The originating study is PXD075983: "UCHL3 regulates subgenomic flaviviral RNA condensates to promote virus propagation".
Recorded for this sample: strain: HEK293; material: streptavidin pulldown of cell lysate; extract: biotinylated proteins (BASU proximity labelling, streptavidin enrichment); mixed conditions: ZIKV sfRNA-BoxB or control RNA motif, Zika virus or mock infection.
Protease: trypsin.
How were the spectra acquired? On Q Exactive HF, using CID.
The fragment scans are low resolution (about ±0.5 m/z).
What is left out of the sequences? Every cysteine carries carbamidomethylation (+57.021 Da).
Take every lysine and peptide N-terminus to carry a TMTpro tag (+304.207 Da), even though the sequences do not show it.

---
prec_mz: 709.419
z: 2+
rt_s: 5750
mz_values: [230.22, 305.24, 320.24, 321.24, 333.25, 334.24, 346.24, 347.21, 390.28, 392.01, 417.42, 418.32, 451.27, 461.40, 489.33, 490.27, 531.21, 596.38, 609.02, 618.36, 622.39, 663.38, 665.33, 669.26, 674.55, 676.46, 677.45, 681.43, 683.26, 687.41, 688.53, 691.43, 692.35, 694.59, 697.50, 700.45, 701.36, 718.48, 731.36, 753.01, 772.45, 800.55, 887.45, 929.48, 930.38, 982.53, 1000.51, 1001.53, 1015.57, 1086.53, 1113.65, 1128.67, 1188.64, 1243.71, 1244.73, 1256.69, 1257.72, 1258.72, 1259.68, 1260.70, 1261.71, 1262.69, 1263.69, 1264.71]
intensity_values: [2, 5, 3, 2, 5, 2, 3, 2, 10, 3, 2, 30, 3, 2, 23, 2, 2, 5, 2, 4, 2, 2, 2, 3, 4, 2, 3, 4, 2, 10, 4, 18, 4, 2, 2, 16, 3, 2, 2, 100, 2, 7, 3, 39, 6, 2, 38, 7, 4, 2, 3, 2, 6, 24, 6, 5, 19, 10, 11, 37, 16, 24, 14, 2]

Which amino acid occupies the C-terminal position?
That is arginine (R).

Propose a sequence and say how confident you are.
LAPTLSQLDR
Assignment confidence: very high
Runners-up: nothing close

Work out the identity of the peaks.
y8: 929.48
y9: 1000.51
b1: 418.32
b9: 1243.71
b2: 489.33
parent-H2O²⁺: 700.45
b4: 687.41
a1: 390.28
b5: 800.55
y9 M+1: 1001.53
y8 M+1: 930.38
b9 M+1: 1244.73
b4 M+1: 688.53
b7: 1015.57
y5: 618.36
b6: 887.45
b2 M+1: 490.27
a2: 461.40
b8: 1128.67
y6: 731.36
y9-H2O: 982.53
y4: 531.21

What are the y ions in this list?
y4, y5, y6, y8 and y9.

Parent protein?
Activating signal cointegrator 1 complex subunit 2 (ASCC2, Q9H1I8), residues 510 to 519.

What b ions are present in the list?
b1, b2, b4, b5, b6, b7, b8 and b9.